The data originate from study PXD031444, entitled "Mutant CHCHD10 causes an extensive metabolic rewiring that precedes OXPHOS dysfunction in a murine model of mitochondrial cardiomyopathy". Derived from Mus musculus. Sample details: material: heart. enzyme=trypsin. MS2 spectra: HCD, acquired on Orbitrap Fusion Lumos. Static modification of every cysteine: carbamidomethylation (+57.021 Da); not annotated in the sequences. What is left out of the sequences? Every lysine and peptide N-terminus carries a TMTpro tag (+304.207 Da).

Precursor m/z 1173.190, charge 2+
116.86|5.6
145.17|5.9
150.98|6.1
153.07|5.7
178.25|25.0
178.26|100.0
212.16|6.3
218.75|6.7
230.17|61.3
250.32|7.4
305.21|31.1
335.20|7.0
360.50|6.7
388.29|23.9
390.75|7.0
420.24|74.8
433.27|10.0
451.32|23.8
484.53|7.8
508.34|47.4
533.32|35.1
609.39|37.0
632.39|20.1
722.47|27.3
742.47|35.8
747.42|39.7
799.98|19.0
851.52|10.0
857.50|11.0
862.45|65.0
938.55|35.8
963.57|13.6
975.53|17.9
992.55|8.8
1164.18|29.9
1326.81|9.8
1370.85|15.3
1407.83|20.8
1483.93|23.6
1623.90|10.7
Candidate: DLVDDLKSELTGK (prob. 0.99)
PTMs: only the fixed ones | Calculated mass: 2344.3671 Da | Backbone bonds with an ion: 12 of 12 | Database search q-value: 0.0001 | Species: Mus musculus
Assignments: 305.21 = intact tag, 420.24 = b1, 451.32 = y1, 508.34 = y2, 533.32 = b2, 609.39 = y3, 632.39 = b3, 722.47 = y4, 742.47 = y8++, 747.42 = b4, 799.98 = y9++, 851.52 = y5, 857.50 = y10++, 862.45 = b5, 938.55 = y6, 963.57 = y12++, 975.53 = b6, 1164.18 = parent-H2O++, 1370.85 = y7, 1407.83 = b7, 1483.93 = y8, 1623.90 = b9